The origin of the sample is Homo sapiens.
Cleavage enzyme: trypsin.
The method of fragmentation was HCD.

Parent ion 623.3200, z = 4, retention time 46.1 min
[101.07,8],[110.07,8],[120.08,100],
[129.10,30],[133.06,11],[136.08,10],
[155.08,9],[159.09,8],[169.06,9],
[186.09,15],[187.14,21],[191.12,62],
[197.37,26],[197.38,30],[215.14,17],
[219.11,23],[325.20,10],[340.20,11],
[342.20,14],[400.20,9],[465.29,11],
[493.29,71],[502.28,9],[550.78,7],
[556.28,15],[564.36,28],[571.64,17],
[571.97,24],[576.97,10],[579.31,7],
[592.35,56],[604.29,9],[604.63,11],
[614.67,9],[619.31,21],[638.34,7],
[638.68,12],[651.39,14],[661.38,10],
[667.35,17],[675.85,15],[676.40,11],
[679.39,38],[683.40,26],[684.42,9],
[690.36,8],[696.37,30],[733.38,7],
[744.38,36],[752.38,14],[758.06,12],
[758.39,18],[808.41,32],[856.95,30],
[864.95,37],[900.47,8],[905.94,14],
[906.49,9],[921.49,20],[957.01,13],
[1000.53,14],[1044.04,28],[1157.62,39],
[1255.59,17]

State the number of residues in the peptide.
Its length is 22 residues.

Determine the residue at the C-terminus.
R (arginine).

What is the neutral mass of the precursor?
2489.251 Da, found by subtracting 1.00728 from the m/z and multiplying the difference by 4.

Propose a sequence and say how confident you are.
1. AFGQSSALLQHLHVHSGERPYR	very strong

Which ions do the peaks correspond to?
101.07,imm(Q)
110.07,imm(H)
120.08,imm(F)
136.08,imm(Y)
186.09,GQ internal
191.12,a2
219.11,b2
550.78,y9^2
576.97,y14^3
614.67,y15^3
619.31,y10^2
638.34,y16^3
638.68,y16^3 iso1
667.35,y17^3
675.85,y11^2
696.37,y18^3
744.38,y12^2
758.06,y20^3
758.39,y20^3 iso1
808.41,y13^2
864.95,y14^2
921.49,y15^2
957.01,y16^2
1000.53,y17^2
1044.04,y18^2

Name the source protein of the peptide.
Zinc finger protein 358 (ZNF358, Q9NW07), residues 355 to 376.

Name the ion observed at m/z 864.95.
That peak, m/z 864.95, is y14^2: the last 14 residues (LQHLHVHSGERPYR), charge 2+.